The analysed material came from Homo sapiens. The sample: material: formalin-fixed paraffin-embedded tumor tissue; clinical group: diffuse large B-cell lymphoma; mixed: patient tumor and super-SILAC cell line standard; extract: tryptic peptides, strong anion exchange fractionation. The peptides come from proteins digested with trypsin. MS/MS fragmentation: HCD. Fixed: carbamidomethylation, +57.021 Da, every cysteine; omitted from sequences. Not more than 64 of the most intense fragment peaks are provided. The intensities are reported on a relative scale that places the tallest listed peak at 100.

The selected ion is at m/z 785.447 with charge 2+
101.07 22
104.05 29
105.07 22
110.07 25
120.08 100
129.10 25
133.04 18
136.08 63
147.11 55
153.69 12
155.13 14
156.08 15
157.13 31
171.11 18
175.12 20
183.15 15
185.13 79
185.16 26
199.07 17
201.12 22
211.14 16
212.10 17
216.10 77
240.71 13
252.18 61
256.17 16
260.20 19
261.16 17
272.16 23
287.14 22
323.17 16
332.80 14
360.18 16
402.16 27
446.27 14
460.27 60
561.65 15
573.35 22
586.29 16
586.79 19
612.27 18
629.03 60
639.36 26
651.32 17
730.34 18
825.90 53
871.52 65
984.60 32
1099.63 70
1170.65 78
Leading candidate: LASQAN[Deamidated]IAQVLAELK (99%)
Molecular formula: C69H120N18O23
Bond coverage: 10 of 14
Observed mass: 1568.879 Da
Identified fragments:
mz,ion
101.07,imm(Q)
129.10,y1-H2O
147.11,y1
157.13,a2
185.13,b2
260.20,y2
272.16,b3
287.14,internal ASQ
402.16,internal SQAN[Deamidated]
460.27,y4
573.35,y5
586.29,b6
871.52,y8
984.60,y9
1099.63,y10
1170.65,y11